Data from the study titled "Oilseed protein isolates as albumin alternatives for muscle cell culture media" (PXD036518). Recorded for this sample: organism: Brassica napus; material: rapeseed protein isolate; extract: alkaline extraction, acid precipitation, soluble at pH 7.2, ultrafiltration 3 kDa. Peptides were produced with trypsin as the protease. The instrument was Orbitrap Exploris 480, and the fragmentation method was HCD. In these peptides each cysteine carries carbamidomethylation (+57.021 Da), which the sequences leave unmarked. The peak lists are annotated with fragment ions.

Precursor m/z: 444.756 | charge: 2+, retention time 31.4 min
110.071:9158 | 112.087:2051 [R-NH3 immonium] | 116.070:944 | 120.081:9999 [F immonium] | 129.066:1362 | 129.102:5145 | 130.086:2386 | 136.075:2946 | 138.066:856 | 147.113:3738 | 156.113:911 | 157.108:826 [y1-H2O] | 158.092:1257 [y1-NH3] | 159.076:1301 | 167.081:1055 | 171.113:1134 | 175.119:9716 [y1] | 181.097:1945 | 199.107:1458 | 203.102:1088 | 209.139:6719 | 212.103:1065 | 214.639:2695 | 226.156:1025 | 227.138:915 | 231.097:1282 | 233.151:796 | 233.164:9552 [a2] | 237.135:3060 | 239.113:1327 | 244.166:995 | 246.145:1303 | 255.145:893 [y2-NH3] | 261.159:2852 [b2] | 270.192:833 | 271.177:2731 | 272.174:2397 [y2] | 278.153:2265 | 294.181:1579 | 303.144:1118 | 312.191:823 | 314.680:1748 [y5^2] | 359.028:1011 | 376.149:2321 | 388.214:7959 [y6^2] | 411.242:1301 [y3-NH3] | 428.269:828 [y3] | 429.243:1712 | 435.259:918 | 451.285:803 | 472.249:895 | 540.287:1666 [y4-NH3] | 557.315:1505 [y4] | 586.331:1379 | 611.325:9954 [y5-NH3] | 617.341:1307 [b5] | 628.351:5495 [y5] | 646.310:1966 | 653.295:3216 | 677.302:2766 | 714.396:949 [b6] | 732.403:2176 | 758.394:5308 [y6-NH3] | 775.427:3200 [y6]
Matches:
1) LFAERPR: confident, 99%
Molecular formula: C40H65N13O10
Share of listed intensity explained: 49%
Precursor neutral mass: 887.497 Da
Stretches of unproven order: none